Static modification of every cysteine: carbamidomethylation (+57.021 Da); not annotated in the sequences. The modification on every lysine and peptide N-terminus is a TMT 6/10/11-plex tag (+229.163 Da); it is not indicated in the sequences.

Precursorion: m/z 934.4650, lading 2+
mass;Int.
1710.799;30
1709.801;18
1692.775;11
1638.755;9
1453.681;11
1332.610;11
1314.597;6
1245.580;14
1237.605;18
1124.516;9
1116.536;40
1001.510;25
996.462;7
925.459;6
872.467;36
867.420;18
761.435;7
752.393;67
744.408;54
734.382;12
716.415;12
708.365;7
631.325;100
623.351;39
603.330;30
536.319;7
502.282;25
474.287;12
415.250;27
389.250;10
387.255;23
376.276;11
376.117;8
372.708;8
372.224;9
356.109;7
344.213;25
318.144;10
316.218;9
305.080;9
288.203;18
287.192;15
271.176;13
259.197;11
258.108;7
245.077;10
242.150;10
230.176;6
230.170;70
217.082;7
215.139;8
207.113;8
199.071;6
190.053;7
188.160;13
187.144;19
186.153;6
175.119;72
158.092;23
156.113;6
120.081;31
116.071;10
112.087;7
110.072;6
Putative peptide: GGASELQEDESFTLR
Posterior probability: 99%
Precursor error: -0.4 ppm
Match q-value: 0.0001
Protein match: LLGL scribble cell polarity complex component 2 (LLGL2, Q6P1M3)
Protein positions: 106-120
Neutral mass: 1866.915 Da
Residues whose order the peaks leave open: none
Ion assignments: 112.087 = imm R-NH3; 120.081 = imm F; 158.092 = y1-NH3; 175.119 = y1; 187.144 = internal TL-CO; 199.071 = internal SE-H2O; 215.139 = internal TL; 217.082 = internal SE; 230.170 = tag ion; 242.150 = internal LQ; 245.077 = internal ED; 258.108 = internal QE; 259.197 = a1; 271.176 = y2-NH3; 287.192 = b1; 288.203 = y2; 316.218 = a2; 344.213 = b2; 372.224 = y3-NH3; 387.255 = a3; 389.250 = y3; 415.250 = b3; 474.287 = a4; 502.282 = b4; 536.319 = y4; 603.330 = a5; 623.351 = y5; 631.325 = b5; 716.415 = a6; 734.382 = y6-H2O; 744.408 = b6; 752.393 = y6; 867.420 = y7; 872.467 = b7; 925.459 = prec-H2O²⁺; 996.462 = y8; 1001.510 = b8; 1116.536 = b9; 1124.516 = y9; 1237.605 = y10; 1245.580 = b10; 1314.597 = b11-H2O; 1332.610 = b11; 1453.681 = y12

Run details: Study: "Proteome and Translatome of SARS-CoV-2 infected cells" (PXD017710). Taxon: Homo sapiens. The digesting enzyme was trypsin. The instrument in this experiment was Q Exactive HF; ions were fragmented by HCD.